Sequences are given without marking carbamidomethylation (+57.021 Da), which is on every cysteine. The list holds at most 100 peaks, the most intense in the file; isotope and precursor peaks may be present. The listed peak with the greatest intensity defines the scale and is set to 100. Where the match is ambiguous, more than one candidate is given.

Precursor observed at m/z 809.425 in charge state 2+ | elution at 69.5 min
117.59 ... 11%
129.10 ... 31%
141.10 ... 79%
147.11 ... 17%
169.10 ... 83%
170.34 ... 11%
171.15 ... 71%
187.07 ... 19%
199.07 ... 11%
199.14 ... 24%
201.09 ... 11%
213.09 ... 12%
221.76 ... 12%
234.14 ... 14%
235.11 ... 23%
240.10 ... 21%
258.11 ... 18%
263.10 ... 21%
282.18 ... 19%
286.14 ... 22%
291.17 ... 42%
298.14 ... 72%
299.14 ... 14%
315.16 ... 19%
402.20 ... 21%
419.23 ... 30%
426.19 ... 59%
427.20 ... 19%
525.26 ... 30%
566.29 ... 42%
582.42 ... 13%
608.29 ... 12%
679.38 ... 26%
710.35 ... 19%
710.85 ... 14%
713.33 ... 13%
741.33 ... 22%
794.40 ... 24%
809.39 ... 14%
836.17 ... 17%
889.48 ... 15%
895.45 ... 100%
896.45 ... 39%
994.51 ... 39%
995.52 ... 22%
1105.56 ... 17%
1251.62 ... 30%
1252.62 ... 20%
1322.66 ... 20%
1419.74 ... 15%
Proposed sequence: VVPAEQVTDIFQGSK [almost certain]
Modified residues: none | Formula: C72H116N18O24 | Calculated monoisotopic mass: 1616.8410 Da | Explained intensity: 78% | Cleavages seen: 12 of 14 | Species: Nitrospira moscoviensis | Precursor neutral mass: 1616.835 Da | Order not shown by the fragments: E5-Q6
Peak assignments: 129.10 (y1-H2O), 141.10 (internal PA-CO), 147.11 (y1), 169.10 (internal PA), 171.15 (a2), 199.14 (b2), 201.09 (internal AE), 234.14 (y2), 240.10 (internal EQ-H2O), 258.11 (internal EQ), 291.17 (y3), 298.14 (internal PAE), 299.14 (internal PAE 13C), 402.20 (y4-NH3), 419.23 (y4), 426.19 (internal PAEQ), 427.20 (internal PAEQ 13C), 525.26 (internal PAEQV), 566.29 (y5), 679.38 (y6), 710.35 (y13²⁺), 710.85 (y13²⁺ 13C), 794.40 (y7), 895.45 (y8), 896.45 (y8 13C), 994.51 (y9), 995.52 (y9 13C), 1105.56 (y10-NH3), 1251.62 (y11), 1252.62 (y11 13C), 1322.66 (y12)

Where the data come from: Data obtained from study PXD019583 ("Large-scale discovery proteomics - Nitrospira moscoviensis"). The sample derives from Nitrospira moscoviensis. Conditions of this sample: run type: fraction series; strain: M-1; genome: NZ_CP011801.1; material: cells; medium: NOB mineral salts medium with nitrite; setting: membrane bioreactor, steady state; extract: soluble protein fraction, high pH reversed-phase fractionated; fraction: high pH fraction 5. For digestion, trypsin was used. The experiment used Q Exactive as its mass spectrometer.